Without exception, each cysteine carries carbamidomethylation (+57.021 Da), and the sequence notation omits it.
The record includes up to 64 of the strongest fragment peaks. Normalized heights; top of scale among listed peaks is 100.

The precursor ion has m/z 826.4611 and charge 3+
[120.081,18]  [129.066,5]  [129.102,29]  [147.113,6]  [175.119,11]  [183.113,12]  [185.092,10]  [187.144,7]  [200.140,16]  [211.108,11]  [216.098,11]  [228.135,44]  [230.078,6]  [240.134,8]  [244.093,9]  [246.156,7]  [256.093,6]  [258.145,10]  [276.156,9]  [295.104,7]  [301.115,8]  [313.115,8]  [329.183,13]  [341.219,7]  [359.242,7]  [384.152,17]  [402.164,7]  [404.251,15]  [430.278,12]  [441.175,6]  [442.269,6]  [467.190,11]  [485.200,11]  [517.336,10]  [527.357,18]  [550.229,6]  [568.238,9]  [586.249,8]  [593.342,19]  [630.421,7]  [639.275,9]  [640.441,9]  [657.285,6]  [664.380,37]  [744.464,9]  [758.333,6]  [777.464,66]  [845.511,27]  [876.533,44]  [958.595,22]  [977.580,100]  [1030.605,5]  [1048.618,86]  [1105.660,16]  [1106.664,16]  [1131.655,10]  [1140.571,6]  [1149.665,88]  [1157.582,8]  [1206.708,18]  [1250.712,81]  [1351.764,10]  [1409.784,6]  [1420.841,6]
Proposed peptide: LNLNNTEKETLTFLTNLLKEK via the M+1 peak (90%)
Molecular formula: C110H186N28O36
Matched intensity: 28%
Backbone bonds with an ion: 14 of 20
Observed mass: 2476.361 Da (M+1 peak)
Residues whose order the peaks leave open: L1-N2, N4-E9
Labelled peaks: 228.14 [b2+] | 129.10 [y1-H2O+] | 845.51 [y7+] | 958.60 [y8+] | 120.08 [Imm-F] | 1206.71 [y10+] | 1106.66 [y9+ 13C] | 200.14 [a2+] | 1105.66 [y9+] | 404.25 [y3+] | 329.18 [int(LTN)] | 211.11 [b2-NH3+] | 258.15 [y2-H2O+] | 517.34 [y4+] | 744.46 [y6+] | 276.16 [y2+] | 1157.58 [b10+] | 630.42 [y5+] | 341.22 [b3+] | 1420.84 [y12+] | 147.11 [y1+] | 442.27 [int(LTNL)]

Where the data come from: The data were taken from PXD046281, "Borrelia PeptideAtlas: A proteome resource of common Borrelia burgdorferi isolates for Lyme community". The material is from Borreliella burgdorferi. The sample: run type: fraction series; strain: B31-5A4; extract: total proteome, high pH reversed-phase fractionation; fraction: fraction 3.